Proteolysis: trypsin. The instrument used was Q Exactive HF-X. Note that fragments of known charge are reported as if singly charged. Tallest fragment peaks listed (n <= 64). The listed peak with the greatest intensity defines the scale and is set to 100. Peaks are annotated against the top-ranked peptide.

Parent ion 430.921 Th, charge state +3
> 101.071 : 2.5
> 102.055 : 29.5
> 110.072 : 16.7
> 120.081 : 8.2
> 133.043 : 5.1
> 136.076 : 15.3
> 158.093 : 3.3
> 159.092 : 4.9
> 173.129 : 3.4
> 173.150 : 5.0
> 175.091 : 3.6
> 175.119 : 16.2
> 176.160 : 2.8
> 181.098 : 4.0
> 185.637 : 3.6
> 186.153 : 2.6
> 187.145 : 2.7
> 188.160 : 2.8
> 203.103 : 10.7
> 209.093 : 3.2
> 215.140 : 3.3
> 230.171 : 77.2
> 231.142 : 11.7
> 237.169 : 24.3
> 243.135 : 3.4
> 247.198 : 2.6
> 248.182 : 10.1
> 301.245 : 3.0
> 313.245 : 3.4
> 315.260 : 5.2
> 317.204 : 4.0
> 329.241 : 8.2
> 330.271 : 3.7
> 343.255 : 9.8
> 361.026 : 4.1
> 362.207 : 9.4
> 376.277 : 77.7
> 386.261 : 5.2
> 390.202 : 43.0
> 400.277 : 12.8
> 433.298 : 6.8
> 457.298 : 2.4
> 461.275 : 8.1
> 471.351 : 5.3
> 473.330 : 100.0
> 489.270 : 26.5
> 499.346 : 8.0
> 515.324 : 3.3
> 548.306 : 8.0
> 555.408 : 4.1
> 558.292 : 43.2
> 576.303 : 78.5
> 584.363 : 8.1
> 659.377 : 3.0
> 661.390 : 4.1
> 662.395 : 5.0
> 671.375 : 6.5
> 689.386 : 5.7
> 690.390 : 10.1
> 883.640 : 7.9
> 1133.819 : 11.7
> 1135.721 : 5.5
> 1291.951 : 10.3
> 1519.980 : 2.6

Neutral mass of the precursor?
Subtract 1.00728 from the m/z and multiply the result by 3: 1289.741 Da.

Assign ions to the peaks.
y1 376.277, y2 473.330, y2^2 237.169, b1 390.202, b2 489.270, b3 576.303, b4 689.386, y3-H2O 584.363, b3-H2O 558.292, b4-H2O 671.375, a1 362.207, a2 461.275, a3 548.306, a4 661.390, internal-LE-CO 215.140, internal-LE 243.135, immonium E 102.055, immonium C(cam) 133.043, intact tag 230.171

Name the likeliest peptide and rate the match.
#1 [TMT6plex]-C[Carbamidomethyl]VSLEPK[TMT6plex] - 99%

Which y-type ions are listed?
y1 and y2.

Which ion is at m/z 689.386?
You are looking at b4 at m/z 689.386, which corresponds to the first 4 residues (CVSL), charge 1+.

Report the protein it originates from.
Protein unc-45 homolog A (UNC45A, Q9H3U1), residues 118 to 124.

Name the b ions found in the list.
b1, b2, b3 and b4.